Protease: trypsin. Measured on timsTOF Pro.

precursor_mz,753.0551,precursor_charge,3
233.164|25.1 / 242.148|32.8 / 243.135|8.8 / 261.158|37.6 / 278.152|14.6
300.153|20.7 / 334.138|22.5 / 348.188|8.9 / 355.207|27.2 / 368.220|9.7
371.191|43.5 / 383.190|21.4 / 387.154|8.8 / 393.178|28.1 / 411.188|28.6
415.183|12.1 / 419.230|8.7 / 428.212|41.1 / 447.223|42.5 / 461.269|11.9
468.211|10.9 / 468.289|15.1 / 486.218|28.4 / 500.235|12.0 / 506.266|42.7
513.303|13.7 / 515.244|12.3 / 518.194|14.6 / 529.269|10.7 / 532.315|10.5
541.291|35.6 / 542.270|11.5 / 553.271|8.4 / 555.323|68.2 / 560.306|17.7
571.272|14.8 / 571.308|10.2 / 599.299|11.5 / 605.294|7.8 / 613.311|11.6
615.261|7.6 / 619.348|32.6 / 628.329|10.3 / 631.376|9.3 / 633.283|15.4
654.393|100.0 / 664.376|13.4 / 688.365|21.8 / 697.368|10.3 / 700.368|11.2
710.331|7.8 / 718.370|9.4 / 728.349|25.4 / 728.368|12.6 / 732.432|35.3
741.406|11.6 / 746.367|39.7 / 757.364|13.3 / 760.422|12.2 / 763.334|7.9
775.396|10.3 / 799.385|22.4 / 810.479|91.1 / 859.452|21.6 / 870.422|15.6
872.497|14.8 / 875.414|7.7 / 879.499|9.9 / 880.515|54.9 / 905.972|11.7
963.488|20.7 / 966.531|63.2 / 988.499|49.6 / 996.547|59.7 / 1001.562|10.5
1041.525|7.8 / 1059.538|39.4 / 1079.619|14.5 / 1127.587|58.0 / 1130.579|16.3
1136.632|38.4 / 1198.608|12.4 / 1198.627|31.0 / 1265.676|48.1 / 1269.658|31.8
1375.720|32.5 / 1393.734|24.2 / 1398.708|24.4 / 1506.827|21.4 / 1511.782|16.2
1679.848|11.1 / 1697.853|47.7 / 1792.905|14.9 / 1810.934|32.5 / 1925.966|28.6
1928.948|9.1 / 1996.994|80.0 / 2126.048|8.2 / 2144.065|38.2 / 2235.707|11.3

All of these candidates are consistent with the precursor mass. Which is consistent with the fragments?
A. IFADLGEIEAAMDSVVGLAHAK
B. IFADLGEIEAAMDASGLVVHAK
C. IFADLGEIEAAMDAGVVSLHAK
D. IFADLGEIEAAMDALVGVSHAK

IFADLGEIEAAMDAGVVSLHAK, labeled C.

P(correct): 0.99
Labelled peaks: 233.164 = a2; 243.135 = internal EI; 261.158 = b2; 300.153 = internal ADL; 334.138 = internal FAD; 355.207 = y3; 415.183 = internal DLGE; 419.230 = a4; 447.223 = b4; 468.289 = y4; 532.315 = a5; 555.323 = y5; 560.306 = b5; 654.393 = y6; 728.368 = b7-H2O; 746.367 = b7; 810.479 = y8; 859.452 = b8; 905.972 = y18++; 963.488 = y19++; 988.499 = b9; 996.547 = y10; 1041.525 = b10-H2O; 1059.538 = b10; 1127.587 = y11; 1130.579 = b11; 1198.627 = y12; 1269.658 = y13; 1398.708 = y14; 1511.782 = y15; 1679.848 = y17-H2O; 1697.853 = y17; 1792.905 = y18-H2O; 1810.934 = y18; 1925.966 = y19; 1996.994 = y20; 2126.048 = y21-H2O; 2144.065 = y21